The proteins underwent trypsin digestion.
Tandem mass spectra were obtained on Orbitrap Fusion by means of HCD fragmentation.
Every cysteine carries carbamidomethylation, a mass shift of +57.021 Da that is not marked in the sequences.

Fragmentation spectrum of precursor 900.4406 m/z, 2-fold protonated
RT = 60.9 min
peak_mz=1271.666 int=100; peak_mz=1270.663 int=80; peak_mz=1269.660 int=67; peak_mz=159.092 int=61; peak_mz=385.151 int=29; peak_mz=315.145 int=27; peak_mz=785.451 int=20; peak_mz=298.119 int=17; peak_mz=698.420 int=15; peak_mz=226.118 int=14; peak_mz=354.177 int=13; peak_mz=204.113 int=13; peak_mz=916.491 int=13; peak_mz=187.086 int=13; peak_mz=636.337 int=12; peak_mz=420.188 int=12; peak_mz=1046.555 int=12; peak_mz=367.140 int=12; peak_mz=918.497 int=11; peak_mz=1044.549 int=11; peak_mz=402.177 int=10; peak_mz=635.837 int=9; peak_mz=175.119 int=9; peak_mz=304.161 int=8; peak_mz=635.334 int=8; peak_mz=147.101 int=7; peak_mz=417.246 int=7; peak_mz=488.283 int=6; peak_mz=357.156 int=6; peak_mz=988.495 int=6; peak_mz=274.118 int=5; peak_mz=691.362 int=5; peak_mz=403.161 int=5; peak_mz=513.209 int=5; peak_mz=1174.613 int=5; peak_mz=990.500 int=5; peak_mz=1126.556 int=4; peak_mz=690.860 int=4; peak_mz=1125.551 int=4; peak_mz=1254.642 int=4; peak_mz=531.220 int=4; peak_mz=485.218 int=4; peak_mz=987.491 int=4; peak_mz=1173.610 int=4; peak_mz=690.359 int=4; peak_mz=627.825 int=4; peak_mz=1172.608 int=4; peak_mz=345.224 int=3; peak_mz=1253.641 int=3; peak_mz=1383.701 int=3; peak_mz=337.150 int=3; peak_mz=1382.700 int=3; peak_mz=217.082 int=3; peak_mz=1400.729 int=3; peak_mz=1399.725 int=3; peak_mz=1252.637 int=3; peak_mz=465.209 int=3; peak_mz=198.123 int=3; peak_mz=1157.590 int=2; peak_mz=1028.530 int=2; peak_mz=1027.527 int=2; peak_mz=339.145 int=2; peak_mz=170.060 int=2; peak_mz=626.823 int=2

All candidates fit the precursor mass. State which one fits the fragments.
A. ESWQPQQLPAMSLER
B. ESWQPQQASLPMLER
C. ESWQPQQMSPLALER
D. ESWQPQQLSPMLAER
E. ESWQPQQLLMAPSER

C; ESWQPQQMSPLALER. The matched b and y ions number 11 for A, 11 for B, 14 for C, 11 for D and 10 for E.

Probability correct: 0.99
Fragment assignments:
ion	m/z
y(1)	175.119
y(2)	304.161
y(3)	417.246
y(4)	488.283
y(6)	698.420
y(7)	785.451
y(8)	916.491
y(9)	1044.549
y(10)	1172.608
y(11)	1269.660
y(11)^2+	635.334
b(2)	217.082
b(3)	403.161
b(4)	531.220
y(9)-17	1027.527
y(11)-17	1252.637
y(11)-17^2+	626.823
y(12)-18^2+	690.359
b(3)-18	385.151
b(4)-18	513.209
int QPQ	354.177
int SWQ	402.177
int PQQM	485.218
immonium W	159.092
y(11)^2+ M+1	635.837
y(11)^2+ M+2	636.337
y(12)-18^2+ M+1	690.860
y(12)-18^2+ M+2	691.362
y(9)-17 M+1	1028.530
y(10) M+1	1173.610
y(10) M+2	1174.613
y(11)-17 M+1	1253.641
y(11)-17 M+2	1254.642
y(11) M+1	1270.663
y(11) M+2	1271.666